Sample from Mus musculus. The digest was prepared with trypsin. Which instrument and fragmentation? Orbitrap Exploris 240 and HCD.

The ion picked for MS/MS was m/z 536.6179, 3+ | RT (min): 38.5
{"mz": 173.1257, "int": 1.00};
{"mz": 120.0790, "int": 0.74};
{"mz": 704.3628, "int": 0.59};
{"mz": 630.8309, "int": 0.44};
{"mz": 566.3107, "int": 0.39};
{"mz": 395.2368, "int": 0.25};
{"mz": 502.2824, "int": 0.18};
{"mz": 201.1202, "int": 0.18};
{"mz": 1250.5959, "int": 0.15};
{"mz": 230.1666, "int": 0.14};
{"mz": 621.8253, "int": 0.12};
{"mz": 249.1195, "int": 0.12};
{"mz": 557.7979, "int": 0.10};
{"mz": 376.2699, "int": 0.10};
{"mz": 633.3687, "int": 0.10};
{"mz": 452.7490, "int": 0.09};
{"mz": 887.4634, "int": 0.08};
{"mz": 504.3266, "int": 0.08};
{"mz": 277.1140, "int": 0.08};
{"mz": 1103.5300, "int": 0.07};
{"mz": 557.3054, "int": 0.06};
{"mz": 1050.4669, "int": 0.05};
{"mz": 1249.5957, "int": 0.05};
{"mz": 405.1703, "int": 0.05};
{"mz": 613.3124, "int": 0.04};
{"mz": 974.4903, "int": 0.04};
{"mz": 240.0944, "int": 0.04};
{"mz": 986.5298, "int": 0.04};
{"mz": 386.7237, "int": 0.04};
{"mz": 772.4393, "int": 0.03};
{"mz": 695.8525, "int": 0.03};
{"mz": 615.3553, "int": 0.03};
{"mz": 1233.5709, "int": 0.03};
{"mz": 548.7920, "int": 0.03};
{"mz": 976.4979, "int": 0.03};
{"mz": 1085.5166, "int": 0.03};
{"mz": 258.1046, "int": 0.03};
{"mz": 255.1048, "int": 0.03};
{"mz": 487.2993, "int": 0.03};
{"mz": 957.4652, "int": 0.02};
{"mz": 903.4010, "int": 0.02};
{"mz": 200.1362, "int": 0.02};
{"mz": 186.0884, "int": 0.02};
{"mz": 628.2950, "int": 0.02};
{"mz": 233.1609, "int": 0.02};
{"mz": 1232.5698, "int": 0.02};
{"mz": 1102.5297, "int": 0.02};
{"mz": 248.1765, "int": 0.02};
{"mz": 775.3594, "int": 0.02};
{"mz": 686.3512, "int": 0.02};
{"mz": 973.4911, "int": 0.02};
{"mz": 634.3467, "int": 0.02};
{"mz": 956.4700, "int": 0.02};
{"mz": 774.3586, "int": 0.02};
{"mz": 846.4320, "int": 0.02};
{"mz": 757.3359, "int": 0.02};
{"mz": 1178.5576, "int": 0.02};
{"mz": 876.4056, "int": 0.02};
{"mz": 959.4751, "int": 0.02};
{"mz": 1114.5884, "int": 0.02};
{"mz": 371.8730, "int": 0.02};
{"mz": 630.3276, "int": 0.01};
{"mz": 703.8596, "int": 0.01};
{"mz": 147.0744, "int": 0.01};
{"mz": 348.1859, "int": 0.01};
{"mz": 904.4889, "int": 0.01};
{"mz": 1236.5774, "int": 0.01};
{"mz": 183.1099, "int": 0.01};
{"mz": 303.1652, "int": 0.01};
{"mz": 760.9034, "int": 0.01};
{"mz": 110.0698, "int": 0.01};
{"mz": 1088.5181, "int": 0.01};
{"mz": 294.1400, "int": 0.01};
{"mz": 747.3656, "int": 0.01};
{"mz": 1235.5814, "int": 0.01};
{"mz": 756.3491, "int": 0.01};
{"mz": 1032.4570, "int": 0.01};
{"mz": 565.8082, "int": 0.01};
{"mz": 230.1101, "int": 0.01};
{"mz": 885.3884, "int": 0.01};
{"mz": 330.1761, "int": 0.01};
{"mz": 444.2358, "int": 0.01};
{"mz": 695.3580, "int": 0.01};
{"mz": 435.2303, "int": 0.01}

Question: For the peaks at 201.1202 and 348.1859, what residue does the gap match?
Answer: The difference is 147.0657, which corresponds to phenylalanine (F), residue mass 147.0684.

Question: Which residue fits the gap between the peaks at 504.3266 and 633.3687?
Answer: Difference 129.0421, in line with glutamate (E) (residue mass 129.0426).

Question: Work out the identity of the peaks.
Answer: 376.2699 y1 +K[TMT6plex] | 504.3266 y2 +Q | 633.3687 y3 +E | 395.2368 y4 2+ +R | 904.4889 y5 +D | 452.7490 y5 2+ | 502.2824 y6 2+ +V | 566.3107 y7 2+ +Q | 630.8309 y8 2+ +E | 760.9034 y10 2+ +LF | 201.1202 b2 +SL | 348.1859 b3 +F | 1232.5698 b10 | 487.2993 y2-NH3 | 615.3553 y3-H2O | 772.4393 y4-NH3 | 386.7237 y4-NH3 2+ | 887.4634 y5-NH3 | 444.2358 y5-NH3 2+ | 986.5298 y6-NH3 | 1114.5884 y7-NH3 | 557.3054 y7-H2O 2+ | 557.7979 y7-NH3 2+ | 621.8253 y8-H2O 2+ | 695.3580 y9-H2O 2+ | 695.8525 y9-NH3 2+ | 183.1099 b2-H2O | 330.1761 b3-H2O | 957.4652 b8-H2O | 173.1257 a2 | 230.1101 int EQ-CO | 240.0944 int EQ-H2O | 249.1195 int FE-CO | 258.1046 int EQ | 277.1140 int FE | 405.1703 int FEQ | 120.0790 immonium F | 230.1666 intact tag | 1233.5709 b10 isotope

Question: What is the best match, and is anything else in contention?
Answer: SLFEQVDREQK[TMT6plex] (0.99)

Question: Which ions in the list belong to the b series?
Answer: b2, b3 and b10.

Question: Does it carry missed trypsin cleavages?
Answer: 1, C-terminal to R8.

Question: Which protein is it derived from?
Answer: Dehydrogenase/reductase SDR family member 1 (Dhrs1, Q99L04), residues 73 to 83.